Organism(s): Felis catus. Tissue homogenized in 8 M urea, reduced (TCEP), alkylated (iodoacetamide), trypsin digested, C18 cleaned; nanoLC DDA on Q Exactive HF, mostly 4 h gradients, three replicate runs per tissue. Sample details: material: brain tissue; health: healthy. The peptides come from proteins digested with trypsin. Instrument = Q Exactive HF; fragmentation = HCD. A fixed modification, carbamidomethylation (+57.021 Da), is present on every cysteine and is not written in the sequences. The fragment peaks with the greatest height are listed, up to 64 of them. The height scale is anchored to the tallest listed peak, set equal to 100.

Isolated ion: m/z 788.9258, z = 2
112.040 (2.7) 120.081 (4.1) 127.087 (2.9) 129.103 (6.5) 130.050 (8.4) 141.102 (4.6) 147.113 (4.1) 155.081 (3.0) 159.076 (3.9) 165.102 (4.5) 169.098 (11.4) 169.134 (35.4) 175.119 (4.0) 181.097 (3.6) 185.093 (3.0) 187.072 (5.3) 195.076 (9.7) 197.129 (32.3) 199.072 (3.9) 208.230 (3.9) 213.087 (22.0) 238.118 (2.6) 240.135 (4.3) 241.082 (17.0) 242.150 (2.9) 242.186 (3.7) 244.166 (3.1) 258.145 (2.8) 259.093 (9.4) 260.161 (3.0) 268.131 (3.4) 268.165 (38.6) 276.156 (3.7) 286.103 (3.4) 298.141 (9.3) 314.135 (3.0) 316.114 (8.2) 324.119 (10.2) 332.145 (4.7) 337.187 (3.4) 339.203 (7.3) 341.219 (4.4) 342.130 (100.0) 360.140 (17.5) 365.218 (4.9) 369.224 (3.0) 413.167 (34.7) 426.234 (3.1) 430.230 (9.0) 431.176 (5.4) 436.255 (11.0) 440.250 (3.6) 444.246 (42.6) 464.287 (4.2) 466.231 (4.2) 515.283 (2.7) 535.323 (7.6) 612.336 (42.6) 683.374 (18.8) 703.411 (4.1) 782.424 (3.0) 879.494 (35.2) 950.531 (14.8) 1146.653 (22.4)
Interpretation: (+42.01)-SETAPVAPVAPAPAEK
Certainty: 0.99
Mods: acetylation on the N-terminus | Chemical formula: C70H113N17O24 | Calculated monoisotopic mass: 1575.8144 Da | Cleavages seen: 12 of 15 | Protein: H15 domain-containing protein (H1-3, A0ABI7Y5R8) | Protein positions: 2-17
Identified fragments: 147.113 is y1 +K, 276.156 is y2 +E, 444.246 is y4 +PA, 515.283 is y5 +A, 612.336 is y6 +P, 683.374 is y7 +A, 879.494 is y9 +PV, 440.250 is y9++, 950.531 is y10 +A, 1146.653 is y12 +PV, 130.050 is b1 +(+42.01)-S, 259.093 is b2 +E, 360.140 is b3 +T, 431.176 is b4 +A, 129.103 is y1-H2O, 258.145 is y2-H2O, 426.234 is y4-H2O, 241.082 is b2-H2O, 342.130 is b3-H2O, 413.167 is b4-H2O, 332.145 is a3, 141.102 is internal AP-CO, 169.098 is internal AP, 169.134 is internal PV-CO, 197.129 is internal PV, 240.135 is internal APA, 268.165 is internal APV, 298.141 is internal PAE, 337.187 is internal APAP, 339.203 is internal APVA, 365.218 is internal PVAP, 436.255 is internal PVAPA, 464.287 is internal PVAPV, 466.231 is internal PAPAE, 535.323 is internal PVAPVA